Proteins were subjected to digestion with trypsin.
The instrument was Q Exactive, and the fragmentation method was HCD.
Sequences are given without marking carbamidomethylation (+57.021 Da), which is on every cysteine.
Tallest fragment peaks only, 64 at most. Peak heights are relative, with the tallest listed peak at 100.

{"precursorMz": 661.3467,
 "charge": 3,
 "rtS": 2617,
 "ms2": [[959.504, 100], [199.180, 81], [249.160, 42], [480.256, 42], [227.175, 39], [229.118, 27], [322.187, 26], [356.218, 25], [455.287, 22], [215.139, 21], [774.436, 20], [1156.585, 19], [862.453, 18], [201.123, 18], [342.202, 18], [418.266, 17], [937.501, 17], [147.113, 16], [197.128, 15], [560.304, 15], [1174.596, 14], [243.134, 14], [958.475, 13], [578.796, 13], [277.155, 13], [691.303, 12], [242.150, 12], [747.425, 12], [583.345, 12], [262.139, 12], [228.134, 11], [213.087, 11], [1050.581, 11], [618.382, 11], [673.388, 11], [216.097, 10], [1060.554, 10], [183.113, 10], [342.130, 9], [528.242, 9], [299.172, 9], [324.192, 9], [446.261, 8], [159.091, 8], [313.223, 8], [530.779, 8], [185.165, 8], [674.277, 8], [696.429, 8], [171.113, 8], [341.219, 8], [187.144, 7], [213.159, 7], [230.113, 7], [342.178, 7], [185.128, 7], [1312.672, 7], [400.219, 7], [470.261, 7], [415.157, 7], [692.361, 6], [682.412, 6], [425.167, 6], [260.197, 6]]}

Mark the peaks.
147.113: y1 +K; 262.139: y2 +D; 446.261: y4 +AI; 560.304: y5 +N; 673.388: y6 +I; 774.436: y7 +T; 937.501: y8 +Y; 1050.581: y9 +L; 277.155: b2 +YI; 691.303: b6; 674.277: b6-NH3; 249.160: a2

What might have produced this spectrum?
YIADNNIQLYTINAIDK
Posterior probability: 99%

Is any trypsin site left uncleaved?
No site was missed.

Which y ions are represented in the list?
y1, y2, y4, y5, y6, y7, y8 and y9.

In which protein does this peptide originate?
Pyruvate:ferredoxin oxidoreductase (nifJ, C7GD83), residues 534 to 550.

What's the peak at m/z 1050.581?
m/z 1050.581 represents y9, namely the last 9 residues (LYTINAIDK), charge 1+.